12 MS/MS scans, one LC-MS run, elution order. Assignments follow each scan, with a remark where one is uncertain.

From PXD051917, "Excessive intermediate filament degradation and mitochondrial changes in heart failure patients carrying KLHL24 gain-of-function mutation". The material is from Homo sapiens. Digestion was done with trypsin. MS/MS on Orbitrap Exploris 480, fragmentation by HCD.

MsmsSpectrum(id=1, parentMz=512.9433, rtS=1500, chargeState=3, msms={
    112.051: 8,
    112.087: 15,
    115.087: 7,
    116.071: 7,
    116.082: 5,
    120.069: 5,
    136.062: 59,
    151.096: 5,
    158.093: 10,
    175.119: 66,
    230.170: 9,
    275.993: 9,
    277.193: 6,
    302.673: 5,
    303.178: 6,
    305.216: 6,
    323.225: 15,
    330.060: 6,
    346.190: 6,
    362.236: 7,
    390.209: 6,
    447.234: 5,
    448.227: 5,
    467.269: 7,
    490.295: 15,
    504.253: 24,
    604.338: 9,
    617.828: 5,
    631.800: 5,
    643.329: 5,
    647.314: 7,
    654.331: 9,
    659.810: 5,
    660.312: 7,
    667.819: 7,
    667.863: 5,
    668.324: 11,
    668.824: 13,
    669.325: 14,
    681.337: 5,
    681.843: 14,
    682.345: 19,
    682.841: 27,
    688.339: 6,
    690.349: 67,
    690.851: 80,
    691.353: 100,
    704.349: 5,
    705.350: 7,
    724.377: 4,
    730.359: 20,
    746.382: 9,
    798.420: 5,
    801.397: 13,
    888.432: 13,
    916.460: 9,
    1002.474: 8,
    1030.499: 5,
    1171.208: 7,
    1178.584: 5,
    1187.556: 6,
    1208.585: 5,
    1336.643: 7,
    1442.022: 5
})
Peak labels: none made
Candidate sequences: not identified
Observed mass: 1535.808 Da

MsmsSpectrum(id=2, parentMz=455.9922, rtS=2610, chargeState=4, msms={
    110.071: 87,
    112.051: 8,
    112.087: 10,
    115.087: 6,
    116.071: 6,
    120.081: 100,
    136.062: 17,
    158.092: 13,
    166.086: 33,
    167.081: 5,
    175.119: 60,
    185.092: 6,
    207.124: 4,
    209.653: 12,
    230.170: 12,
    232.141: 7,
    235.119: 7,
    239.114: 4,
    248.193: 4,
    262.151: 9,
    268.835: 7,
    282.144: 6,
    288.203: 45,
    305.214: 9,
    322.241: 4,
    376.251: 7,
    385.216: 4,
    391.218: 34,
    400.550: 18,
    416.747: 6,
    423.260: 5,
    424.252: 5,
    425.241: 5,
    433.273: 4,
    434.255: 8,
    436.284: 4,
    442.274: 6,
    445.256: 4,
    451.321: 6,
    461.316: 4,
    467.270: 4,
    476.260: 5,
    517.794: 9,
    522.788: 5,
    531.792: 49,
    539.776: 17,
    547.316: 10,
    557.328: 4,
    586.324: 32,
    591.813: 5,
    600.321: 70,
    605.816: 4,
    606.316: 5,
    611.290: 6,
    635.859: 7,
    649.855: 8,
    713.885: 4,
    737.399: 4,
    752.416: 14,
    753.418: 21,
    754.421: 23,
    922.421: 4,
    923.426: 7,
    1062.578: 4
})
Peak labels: 166.09: y_1 +F, 461.32: b_1 +[TMTpro]-R, 416.75: b_4^2 +HPH, 467.27: b_5^2 +T, 1062.58: b_6 +E, 531.79: b_6^2, 600.32: b_7^2 +H, 400.55: b_7^3, 649.86: b_8^2 +V, 713.89: b_9^2 +Q, 476.26: b_9^3, 522.79: b_6-H2O^2, 591.81: b_7-NH3^2, 207.12: HP-CO internal, 235.12: HP internal, 239.11: HT internal, 110.07: immonium H, 112.09: immonium R-NH3, 120.08: immonium F, 305.21: whole tag
Candidate sequences:
  [TMTpro]-RHPHTEHVQQTF - 0.99
Modifications: a TMTpro tag on the N-terminus | Monoisotopic mass: 1819.9403 Da | Backbone bonds with an ion: 8 of 11 | Observed mass: 1819.940 Da | Termini: one end was not made by the enzyme | Order not fixed by the main ion series: H2-H4, Q10-T11

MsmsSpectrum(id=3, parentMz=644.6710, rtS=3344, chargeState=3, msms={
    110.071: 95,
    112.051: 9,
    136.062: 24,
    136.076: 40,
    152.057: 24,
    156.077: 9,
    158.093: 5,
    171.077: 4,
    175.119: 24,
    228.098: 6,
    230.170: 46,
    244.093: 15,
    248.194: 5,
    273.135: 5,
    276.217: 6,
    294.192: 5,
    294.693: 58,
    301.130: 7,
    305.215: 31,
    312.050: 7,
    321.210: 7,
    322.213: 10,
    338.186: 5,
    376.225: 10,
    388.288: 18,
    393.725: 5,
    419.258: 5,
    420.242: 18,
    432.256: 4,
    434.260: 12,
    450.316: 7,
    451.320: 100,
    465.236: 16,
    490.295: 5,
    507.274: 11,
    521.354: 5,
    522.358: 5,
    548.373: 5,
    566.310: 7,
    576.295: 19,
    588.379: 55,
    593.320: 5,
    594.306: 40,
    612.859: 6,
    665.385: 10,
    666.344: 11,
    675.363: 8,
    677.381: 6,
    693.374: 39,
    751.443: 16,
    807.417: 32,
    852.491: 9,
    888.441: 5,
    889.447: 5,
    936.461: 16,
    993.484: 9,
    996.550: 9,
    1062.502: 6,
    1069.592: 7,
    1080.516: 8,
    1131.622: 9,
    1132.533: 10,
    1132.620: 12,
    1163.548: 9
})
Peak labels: 451.32: y_1 +K[TMTpro], 588.38: y_2 +H, 294.69: y_2^2, 751.44: y_3 +Y, 376.23: y_3^2, 852.49: y_4 +T, 996.55: y_6 +GS, 420.24: b_1 +[TMTpro]-N[Deamidated], 507.27: b_2 +S, 594.31: b_3 +S, 693.37: b_4 +V, 807.42: b_5 +N, 936.46: b_6 +E, 993.48: b_7 +G, 1080.52: b_8 +S, 576.30: b_3-H2O, 675.36: b_4-H2O, 1062.50: b_8-H2O, 1163.55: b_9-H2O, 566.31: a_3, 665.39: a_4, 244.09: NE internal, 273.14: YH-CO internal, 301.13: YH internal, 110.07: immonium H, 136.08: immonium Y, 305.22: whole tag
Candidate sequences:
  [TMTpro]-N[Deamidated]SSVNEGSTYHK[TMTpro] - 0.99
Modifications: a TMTpro tag on the N-terminus, deamidation on N1 and a TMTpro tag on K12 | Monoisotopic mass: 1930.9882 Da | Backbone bonds with an ion: 11 of 11 | Observed mass: 1930.991 Da | Order not fixed by the main ion series: none

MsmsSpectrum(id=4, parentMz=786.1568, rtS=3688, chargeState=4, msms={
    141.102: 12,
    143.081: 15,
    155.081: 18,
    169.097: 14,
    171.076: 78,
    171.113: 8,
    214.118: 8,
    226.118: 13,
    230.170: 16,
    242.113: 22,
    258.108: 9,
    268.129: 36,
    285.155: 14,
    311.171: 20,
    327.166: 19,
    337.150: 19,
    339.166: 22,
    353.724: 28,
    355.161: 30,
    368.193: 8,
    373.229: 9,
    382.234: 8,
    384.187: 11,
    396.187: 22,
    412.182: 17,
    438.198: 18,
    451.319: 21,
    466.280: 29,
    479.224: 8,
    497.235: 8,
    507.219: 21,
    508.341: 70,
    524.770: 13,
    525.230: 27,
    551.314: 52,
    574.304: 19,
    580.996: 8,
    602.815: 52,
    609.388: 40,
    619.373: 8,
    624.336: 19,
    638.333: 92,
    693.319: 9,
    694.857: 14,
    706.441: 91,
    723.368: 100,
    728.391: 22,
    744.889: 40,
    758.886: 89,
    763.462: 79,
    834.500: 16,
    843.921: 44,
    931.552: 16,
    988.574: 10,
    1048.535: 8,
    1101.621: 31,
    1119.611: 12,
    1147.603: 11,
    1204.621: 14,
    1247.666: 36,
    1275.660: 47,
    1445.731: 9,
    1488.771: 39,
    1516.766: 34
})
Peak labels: 451.32: y_1 +K[TMTpro], 508.34: y_2 +G, 609.39: y_3 +T, 706.44: y_4 +P, 353.72: y_4^2, 763.46: y_5 +G, 382.23: y_5^2, 834.50: y_6 +A, 931.55: y_7 +P, 466.28: y_7^2, 988.57: y_8 +G, 1101.62: y_9 +P[Oxidation], 551.31: y_9^2, 728.39: y_13^2, 1048.54: b_8, 524.77: b_8^2, 1147.60: b_9 +V, 574.30: b_9^2, 1204.62: b_10 +G, 602.82: b_10^2, 1275.66: b_11 +A, 638.33: b_11^2, 694.86: b_12^2 +P[Oxidation], 1445.73: b_13 +G, 723.37: b_13^2, 1516.77: b_14 +A, 758.89: b_14^2, 843.92: b_16^2 +P[Oxidation]G, 373.23: y_5-H2O^2, 1119.61: a_9, 1247.67: a_11, 1488.77: a_14, 141.10: PA-CO internal, 143.08: P[Oxidation]G-CO internal, 155.08: GP internal, 169.10: PA internal, 171.08: P[Oxidation]G internal, 171.11: AV internal, 226.12: GPA internal, 242.11: GAP[Oxidation] internal, 258.11: P[Oxidation]GS internal, 268.13: P[Oxidation]GP internal, 285.16: GAVG internal, 327.17: AGPT internal, 339.17: AP[Oxidation]GP internal, 355.16: P[Oxidation]GAP[Oxidation] internal, 396.19: P[Oxidation]GPAG internal, 412.18: P[Oxidation]GAP[Oxidation]G internal, 438.20: P[Oxidation]GPP[Oxidation]G internal, 525.23: P[Oxidation]GPP[Oxidation]GS internal
Candidate sequences:
  [TMTpro]-GDRGETGAVGAP[Oxidation]GAP[Oxidation]GPP[Oxidation]GSP[Oxidation]GPAGPTGK[TMTpro] - 0.70
  something unlisted - 0.30
Observed mass: 3140.598 Da

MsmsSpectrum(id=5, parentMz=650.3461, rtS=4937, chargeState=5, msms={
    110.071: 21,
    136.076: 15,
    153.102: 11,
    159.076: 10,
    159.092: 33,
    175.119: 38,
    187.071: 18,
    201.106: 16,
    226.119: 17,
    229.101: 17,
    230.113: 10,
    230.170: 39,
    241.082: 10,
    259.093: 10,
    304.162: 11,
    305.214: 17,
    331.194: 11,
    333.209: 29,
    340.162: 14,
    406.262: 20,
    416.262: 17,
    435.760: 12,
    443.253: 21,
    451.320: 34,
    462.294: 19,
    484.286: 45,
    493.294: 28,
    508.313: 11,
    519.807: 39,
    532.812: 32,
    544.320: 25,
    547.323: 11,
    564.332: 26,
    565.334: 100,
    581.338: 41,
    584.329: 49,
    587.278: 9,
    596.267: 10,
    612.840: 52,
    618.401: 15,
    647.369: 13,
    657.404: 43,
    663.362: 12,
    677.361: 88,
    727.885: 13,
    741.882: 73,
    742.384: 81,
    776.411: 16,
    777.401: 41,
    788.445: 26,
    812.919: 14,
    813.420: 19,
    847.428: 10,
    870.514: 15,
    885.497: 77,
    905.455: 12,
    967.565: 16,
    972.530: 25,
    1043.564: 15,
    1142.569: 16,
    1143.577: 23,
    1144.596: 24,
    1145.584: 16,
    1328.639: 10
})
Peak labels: 451.32: y_1 +K[TMTpro], 870.51: y_5, 435.76: y_5^2, 967.57: y_6 +P, 484.29: y_6^2, 532.81: y_7^2 +P, 581.34: y_8^2 +P, 406.26: b_1 +[TMTpro]-T, 493.29: b_2 +S, 647.37: b_4 +PG, 776.41: b_5 +E, 905.46: b_6 +E, 340.16: PQN internal, 110.07: immonium H, 159.09: immonium W, 305.21: whole tag
Candidate sequences:
  [TMTpro]-TSPGEEEGTWPQNLQQPPPPGQHK[TMTpro] - 0.90
Modifications: a TMTpro tag on the N-terminus and a TMTpro tag on K24 | Monoisotopic mass: 3246.6555 Da | Backbone bonds with an ion: 10 of 23 | Observed mass: 3246.694 Da | Order not fixed by the main ion series: P3-G4, E7-Q16, P20-H23

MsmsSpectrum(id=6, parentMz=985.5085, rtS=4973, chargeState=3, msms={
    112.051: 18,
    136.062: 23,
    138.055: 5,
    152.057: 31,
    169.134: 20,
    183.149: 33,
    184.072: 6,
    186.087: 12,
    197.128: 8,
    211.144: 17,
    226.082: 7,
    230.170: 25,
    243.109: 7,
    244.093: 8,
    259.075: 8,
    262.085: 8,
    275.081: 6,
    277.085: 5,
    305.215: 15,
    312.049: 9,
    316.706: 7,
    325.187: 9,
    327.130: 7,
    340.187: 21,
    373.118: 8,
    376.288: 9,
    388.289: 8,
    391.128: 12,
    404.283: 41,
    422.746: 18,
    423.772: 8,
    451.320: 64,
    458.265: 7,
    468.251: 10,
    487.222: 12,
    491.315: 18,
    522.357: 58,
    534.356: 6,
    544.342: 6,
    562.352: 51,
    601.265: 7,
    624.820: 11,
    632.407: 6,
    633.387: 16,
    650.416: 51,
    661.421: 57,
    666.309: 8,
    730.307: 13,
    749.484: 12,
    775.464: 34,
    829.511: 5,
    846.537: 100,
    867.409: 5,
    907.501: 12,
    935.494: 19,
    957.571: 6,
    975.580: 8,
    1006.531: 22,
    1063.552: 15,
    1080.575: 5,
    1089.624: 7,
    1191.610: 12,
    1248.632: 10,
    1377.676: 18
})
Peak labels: 451.32: y_1 +K[TMTpro], 522.36: y_2 +A, 650.42: y_3 +Q, 749.48: y_4 +V, 846.54: y_5 +P, 423.77: y_5^2, 975.58: y_6 +E, 1089.62: y_7 +N, 404.28: b_1 +[TMTpro]-V, 491.32: b_2 +S, 562.35: b_3 +A, 661.42: b_4 +V, 775.46: b_5 +N, 935.49: b_6 +C[Carbamidomethyl], 1006.53: b_7 +A, 1063.55: b_8 +G, 1191.61: b_9 +Q, 1248.63: b_10 +G, 1377.68: b_11 +E, 632.41: y_3-H2O, 633.39: y_3-NH3, 829.51: y_5-NH3, 957.57: y_6-H2O, 544.34: b_3-H2O, 376.29: a_1, 534.36: a_3, 907.50: a_6, 169.13: PV-CO internal, 183.15: PI-CO internal, 186.09: GQ internal, 197.13: PV internal, 211.14: PI internal, 226.08: NE-H2O internal, 243.11: GQG internal, 244.09: NE internal, 259.08: EM[Oxidation]-H2O internal, 262.09: M[Oxidation]N internal, 275.08: NC[Carbamidomethyl] internal, 277.09: EM[Oxidation] internal, 325.19: PVQ internal, 340.19: EPI internal, 373.12: EM[Oxidation]N-H2O internal, 391.13: EM[Oxidation]N internal, 487.22: PIEM[Oxidation] internal, 601.27: PIEM[Oxidation]N internal, 730.31: PIEM[Oxidation]NE internal, 305.22: whole tag
Candidate sequences:
  [TMTpro]-VSAVNC[Carbamidomethyl]AGQGEPIEM[Oxidation]NEPVQAK[TMTpro] with an M+2 precursor - 0.80
  [TMTpro]-VSAVNC[Carbamidomethyl]AGQGEP[Oxidation]IEMNEPVQAK[TMTpro] with an M+2 precursor - 0.20
The peaks do not settle the modification site.
Observed mass: 2953.504 Da (M+2 peak)

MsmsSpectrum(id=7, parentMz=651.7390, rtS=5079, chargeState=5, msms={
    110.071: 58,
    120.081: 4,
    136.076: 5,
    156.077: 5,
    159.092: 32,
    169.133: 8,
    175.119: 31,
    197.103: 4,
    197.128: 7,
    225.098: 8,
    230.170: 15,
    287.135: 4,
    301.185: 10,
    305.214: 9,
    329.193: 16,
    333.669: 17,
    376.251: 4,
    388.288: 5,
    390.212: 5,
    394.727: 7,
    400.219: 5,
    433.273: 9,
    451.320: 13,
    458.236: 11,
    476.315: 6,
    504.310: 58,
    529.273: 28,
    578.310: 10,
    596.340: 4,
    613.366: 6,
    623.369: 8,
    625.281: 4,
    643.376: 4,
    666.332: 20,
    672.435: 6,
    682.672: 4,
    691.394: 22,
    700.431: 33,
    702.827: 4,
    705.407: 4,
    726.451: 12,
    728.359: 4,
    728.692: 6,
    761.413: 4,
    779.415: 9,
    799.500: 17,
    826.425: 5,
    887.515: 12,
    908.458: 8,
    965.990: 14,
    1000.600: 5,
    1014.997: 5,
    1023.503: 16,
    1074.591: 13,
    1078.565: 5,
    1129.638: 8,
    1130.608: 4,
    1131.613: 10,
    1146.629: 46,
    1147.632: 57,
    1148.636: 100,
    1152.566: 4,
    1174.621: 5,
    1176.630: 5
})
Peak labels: 175.12: y_1 +R, 329.19: y_3 +GP, 458.24: y_4 +E, 529.27: y_5 +A, 666.33: y_6 +H, 333.67: y_6^2, 779.42: y_7 +L, 390.21: y_7^2, 908.46: y_8 +E, 1078.57: y_10 +GL, 965.99: y_18^2, 1023.50: y_19^2 +N[Deamidated], 682.67: y_19^3, 728.36: y_20^3 +H, 376.25: b_1 +[TMTpro]-A, 433.27: b_2 +G, 504.31: b_3 +A, 700.43: b_5 +PV, 799.50: b_6 +V, 1015.00: y_19-NH3^2, 476.32: a_3, 672.44: a_5, 169.13: PV-CO internal, 197.10: SH-CO internal, 197.13: PV internal, 225.10: SH internal, 110.07: immonium H, 159.09: immonium W, 305.21: whole tag, 728.69: y_20^3 isotope
Candidate sequences:
  [TMTpro]-AGAPVVWSHN[Deamidated]GRPVQEGEGLELHAEGPR - 0.98
Modifications: a TMTpro tag on the N-terminus and deamidation on N10 | Monoisotopic mass: 3253.6553 Da | Backbone bonds with an ion: 16 of 27 | Observed mass: 3253.659 Da | Order not fixed by the main ion series: P4-V5, W7-S8, G11-E18, G19-L20, G26-P27

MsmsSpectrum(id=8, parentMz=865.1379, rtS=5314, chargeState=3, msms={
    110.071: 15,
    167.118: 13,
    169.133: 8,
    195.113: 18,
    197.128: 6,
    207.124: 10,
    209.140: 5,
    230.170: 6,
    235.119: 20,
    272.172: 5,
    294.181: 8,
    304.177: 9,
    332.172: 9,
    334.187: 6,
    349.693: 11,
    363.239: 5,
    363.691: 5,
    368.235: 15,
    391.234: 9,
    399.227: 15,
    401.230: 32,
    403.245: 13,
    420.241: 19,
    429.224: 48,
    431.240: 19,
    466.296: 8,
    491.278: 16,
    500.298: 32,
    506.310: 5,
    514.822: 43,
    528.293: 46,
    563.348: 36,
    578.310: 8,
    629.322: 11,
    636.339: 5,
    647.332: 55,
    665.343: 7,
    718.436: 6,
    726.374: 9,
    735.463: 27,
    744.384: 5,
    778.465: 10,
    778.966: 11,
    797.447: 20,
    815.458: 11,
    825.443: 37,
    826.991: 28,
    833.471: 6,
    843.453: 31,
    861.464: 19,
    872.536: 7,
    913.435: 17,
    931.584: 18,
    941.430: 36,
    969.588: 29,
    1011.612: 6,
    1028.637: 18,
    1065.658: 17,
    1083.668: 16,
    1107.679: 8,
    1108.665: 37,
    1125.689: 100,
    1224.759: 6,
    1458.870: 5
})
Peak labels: 272.17: y_2 +PR, 735.46: y_6, 368.24: y_6^2, 931.58: y_8 +PV, 466.30: y_8^2, 1028.64: y_9 +P, 514.82: y_9^2, 1125.69: y_10 +P, 563.35: y_10^2, 1224.76: y_11 +V, 1458.87: y_13 +PH, 778.47: y_14^2 +P, 826.99: y_15^2 +P, 420.24: b_1 +[TMTpro]-D, 491.28: b_2 +A, 578.31: b_3 +S, 941.43: b_6 +S[Phospho]PV, 718.44: y_6-NH3, 1011.61: y_9-NH3, 506.31: y_9-NH3^2, 1108.67: y_10-NH3, 647.33: b_4-H3PO4, 744.38: b_5-H3PO4, 843.45: b_6-H3PO4, 636.34: b_10-H3PO4^2, 913.44: a_6, 167.12: PP-CO internal, 169.13: PV-CO internal, 195.11: PP internal, 197.13: PV internal, 207.12: PH-CO internal, 235.12: PH internal, 294.18: PVP internal, 332.17: PPH internal, 334.19: PHV internal, 391.23: PVPP internal, 429.22: PPPH internal, 431.24: PPHV internal, 528.29: PPPHV internal, 110.07: immonium H, 778.97: y_14^2 isotope
Candidate sequences:
  [TMTpro]-DASS[Phospho]PVPPPHVPPPVPPLRPR - 0.80
  something unlisted - 0.20
Observed mass: 2592.392 Da

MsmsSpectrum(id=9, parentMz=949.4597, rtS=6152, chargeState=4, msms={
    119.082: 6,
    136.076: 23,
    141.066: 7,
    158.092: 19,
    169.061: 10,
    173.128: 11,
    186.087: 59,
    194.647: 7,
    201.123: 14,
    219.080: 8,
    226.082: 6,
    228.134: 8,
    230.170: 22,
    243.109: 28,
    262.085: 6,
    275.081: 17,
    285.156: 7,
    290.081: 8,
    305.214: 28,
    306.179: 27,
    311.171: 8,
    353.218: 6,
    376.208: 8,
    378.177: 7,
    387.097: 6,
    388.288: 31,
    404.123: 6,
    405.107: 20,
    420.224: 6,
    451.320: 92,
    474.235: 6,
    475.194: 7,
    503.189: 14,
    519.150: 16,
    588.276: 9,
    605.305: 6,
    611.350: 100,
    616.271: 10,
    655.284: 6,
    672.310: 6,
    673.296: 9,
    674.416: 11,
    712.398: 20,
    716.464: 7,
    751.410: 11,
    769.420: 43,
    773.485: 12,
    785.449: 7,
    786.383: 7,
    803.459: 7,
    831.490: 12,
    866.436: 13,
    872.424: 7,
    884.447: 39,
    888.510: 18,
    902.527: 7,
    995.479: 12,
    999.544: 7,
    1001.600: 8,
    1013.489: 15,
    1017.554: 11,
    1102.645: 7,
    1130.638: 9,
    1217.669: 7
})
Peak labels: 451.32: y_1 +K[TMTpro], 611.35: y_2 +C[Carbamidomethyl], 306.18: y_2^2, 712.40: y_3 +T, 769.42: y_4 +G, 884.45: y_5 +D, 1013.49: y_6 +E, 186.09: b_2 +NA, 243.11: b_3 +G, 751.41: y_4-H2O, 376.21: y_4-H2O^2, 866.44: y_5-H2O, 995.48: y_6-H2O, 169.06: b_2-NH3, 226.08: b_3-NH3, 503.19: b_6-NH3, 616.27: b_7-NH3, 672.31: b_8-H2O, 673.30: b_8-NH3, 786.38: b_9-NH3, 872.42: b_10-H2O, 158.09: a_2, 173.13: LS-CO internal, 201.12: LS internal, 228.13: IN internal, 262.09: TC[Carbamidomethyl] internal, 275.08: NC[Carbamidomethyl] internal, 285.16: GGLG internal, 290.08: C[Carbamidomethyl]E internal, 387.10: C[Carbamidomethyl]ED-H2O internal, 404.12: NC[Carbamidomethyl]E internal, 405.11: C[Carbamidomethyl]ED internal, 519.15: NC[Carbamidomethyl]ED internal, 674.42: GPSK[TMTpro] internal, 716.46: PSK[TMTpro]V internal, 831.49: PSK[TMTpro]VD internal, 136.08: immonium Y, 305.21: whole tag
Candidate sequences:
  NAGYGGLGLSIEGPSK[TMTpro]VDINC[Carbamidomethyl]EDMEDGTC[Carbamidomethyl]K[TMTpro] - 0.90
Modifications: a TMTpro tag on K16, carbamidomethylation on C21, carbamidomethylation on C29 and a TMTpro tag on K30 | Monoisotopic mass: 3793.8094 Da | Backbone bonds with an ion: 8 of 29 | Observed mass: 3793.810 Da | Order not fixed by the main ion series: N1-A2, Y4-M24

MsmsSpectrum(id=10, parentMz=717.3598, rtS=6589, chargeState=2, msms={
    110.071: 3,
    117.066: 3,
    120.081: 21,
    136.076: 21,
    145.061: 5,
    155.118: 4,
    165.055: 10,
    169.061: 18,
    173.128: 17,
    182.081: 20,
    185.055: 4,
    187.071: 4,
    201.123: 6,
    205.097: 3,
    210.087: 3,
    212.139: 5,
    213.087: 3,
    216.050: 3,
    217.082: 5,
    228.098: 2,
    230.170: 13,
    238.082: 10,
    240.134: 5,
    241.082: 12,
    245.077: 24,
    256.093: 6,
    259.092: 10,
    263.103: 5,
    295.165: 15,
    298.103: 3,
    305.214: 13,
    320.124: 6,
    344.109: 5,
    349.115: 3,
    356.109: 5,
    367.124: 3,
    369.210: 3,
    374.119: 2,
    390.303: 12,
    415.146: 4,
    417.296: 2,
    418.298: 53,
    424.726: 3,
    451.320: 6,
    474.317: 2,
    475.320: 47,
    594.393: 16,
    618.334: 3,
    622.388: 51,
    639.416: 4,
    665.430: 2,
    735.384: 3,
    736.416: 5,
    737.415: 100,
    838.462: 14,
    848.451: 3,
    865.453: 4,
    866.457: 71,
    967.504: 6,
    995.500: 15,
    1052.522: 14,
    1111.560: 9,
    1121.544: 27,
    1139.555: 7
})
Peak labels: 182.08: y_1 +Y, 295.17: y_2 +L, 418.30: b_1 +[TMTpro]-L, 475.32: b_2 +G, 622.39: b_3 +F, 737.42: b_4 +D, 866.46: b_5 +E, 995.50: b_6 +E, 1052.52: b_7 +G, 1139.56: b_8 +S, 848.45: b_5-H2O, 1121.54: b_8-H2O, 390.30: a_1, 594.39: a_3, 838.46: a_5, 967.50: a_6, 1111.56: a_8, 117.07: GS-CO internal, 145.06: GS internal, 169.06: EG-H2O internal, 173.13: SL-CO internal, 187.07: EG internal, 201.12: SL internal, 205.10: GF internal, 217.08: DE-CO internal, 241.08: EE-H2O internal, 245.08: DE internal, 259.09: EE internal, 263.10: FD internal, 320.12: GFD internal, 356.11: DEE-H2O internal, 374.12: DEE internal, 120.08: immonium F, 136.08: immonium Y, 305.21: whole tag
Candidate sequences:
  [TMTpro]-LGFDEEGSLY - 0.99
Modifications: a TMTpro tag on the N-terminus | Monoisotopic mass: 1432.7047 Da | Backbone bonds with an ion: 9 of 9 | Observed mass: 1432.705 Da | Termini: one end was not made by the enzyme | Order not fixed by the main ion series: none

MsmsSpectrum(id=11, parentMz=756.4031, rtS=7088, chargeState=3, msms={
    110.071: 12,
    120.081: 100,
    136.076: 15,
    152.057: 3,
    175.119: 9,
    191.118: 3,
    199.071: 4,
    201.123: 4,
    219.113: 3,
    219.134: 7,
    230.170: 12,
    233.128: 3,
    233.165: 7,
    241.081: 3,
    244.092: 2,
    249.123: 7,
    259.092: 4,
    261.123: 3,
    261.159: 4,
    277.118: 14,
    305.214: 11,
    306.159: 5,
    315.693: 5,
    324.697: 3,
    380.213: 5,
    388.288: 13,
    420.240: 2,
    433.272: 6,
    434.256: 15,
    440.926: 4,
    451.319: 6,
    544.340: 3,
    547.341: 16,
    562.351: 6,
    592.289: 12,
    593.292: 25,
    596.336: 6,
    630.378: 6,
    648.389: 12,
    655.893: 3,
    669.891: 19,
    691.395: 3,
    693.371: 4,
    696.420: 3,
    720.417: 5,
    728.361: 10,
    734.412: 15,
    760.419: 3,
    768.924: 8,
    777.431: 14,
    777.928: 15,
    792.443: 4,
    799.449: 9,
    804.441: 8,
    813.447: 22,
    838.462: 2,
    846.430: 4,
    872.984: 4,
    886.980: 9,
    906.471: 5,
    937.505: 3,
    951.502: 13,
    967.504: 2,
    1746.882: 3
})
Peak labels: 219.13: y_2 +LS, 434.26: b_1 +[TMTpro]-E, 547.34: b_2 +L, 648.39: b_3 +T, 777.43: b_4 +E, 906.47: b_5 +E, 669.89: b_6^2 +K[TMTpro], 734.41: b_7^2 +E, 777.93: b_8^2 +S, 813.45: b_9^2 +A, 886.98: b_10^2 +F, 951.50: b_11^2 +E, 201.12: y_2-H2O, 630.38: b_3-H2O, 768.92: b_8-H2O^2, 804.44: b_9-H2O^2, 191.12: AF-CO internal, 219.11: AF internal, 233.17: FL-CO internal, 241.08: EE-H2O internal, 249.12: FE-CO internal, 259.09: EE internal, 261.16: FL internal, 277.12: FE internal, 544.34: EK[TMTpro]-H2O internal, 562.35: EK[TMTpro] internal, 691.40: EEK[TMTpro] internal, 720.42: K[TMTpro]ESA internal, 792.44: TEEK[TMTpro] internal, 120.08: immonium F, 305.21: whole tag
Candidate sequences:
  [TMTpro]-ELTEEK[TMTpro]ESAFEFLS - 0.99
Modifications: a TMTpro tag on the N-terminus and a TMTpro tag on K6 | Monoisotopic mass: 2266.1866 Da | Backbone bonds with an ion: 12 of 13 | Observed mass: 2266.187 Da | Termini: one end was not made by the enzyme | Order not fixed by the main ion series: L13-S14

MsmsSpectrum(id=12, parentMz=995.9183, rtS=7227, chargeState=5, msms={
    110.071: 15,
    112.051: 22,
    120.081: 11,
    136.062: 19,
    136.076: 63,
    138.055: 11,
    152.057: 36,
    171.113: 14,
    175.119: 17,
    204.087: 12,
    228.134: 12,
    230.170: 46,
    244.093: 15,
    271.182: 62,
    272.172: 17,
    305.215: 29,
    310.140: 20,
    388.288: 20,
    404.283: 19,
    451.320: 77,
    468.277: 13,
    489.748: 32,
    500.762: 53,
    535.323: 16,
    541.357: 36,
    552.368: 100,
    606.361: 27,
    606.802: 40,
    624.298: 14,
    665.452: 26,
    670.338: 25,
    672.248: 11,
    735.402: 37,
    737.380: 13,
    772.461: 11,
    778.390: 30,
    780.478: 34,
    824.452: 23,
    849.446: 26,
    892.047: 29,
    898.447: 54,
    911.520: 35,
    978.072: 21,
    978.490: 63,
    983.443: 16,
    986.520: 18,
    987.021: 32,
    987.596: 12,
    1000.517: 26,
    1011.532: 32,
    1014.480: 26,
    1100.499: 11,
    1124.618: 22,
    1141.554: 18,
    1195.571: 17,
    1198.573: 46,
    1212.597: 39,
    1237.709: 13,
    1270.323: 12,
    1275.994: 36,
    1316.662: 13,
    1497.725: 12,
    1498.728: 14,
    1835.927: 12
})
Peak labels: 451.32: y_1 +K[TMTpro], 552.37: y_2 +T, 665.45: y_3 +I, 780.48: y_4 +D, 911.52: y_5 +M, 824.45: y_12^2, 404.28: b_1 +[TMTpro]-V, 535.32: b_2 +M, 606.36: b_3 +A, 735.40: b_4 +E, 849.45: b_5 +N, 978.49: b_6 +E, 1141.55: b_7 +Y, 1198.57: b_8 +G, 1497.73: b_11 +IGE, 228.13: GIG internal, 310.14: PPD internal, 624.30: PPDSLN internal, 136.08: immonium Y, 305.22: whole tag, 1498.73: b_11 isotope
Candidate sequences:
  [TMTpro]-VMAENEYGIGEPTETTEPVK[TMTpro]ASEAPSPPDSLNIMDITK[TMTpro] with an M+2 precursor - 0.90
Modifications: a TMTpro tag on the N-terminus, a TMTpro tag on K20 and a TMTpro tag on K38 | Monoisotopic mass: 4972.5395 Da | Backbone bonds with an ion: 15 of 37 | Observed mass: 4974.555 Da (M+2 peak) | Order not fixed by the main ion series: I9-E11, P12-S26, P27-I33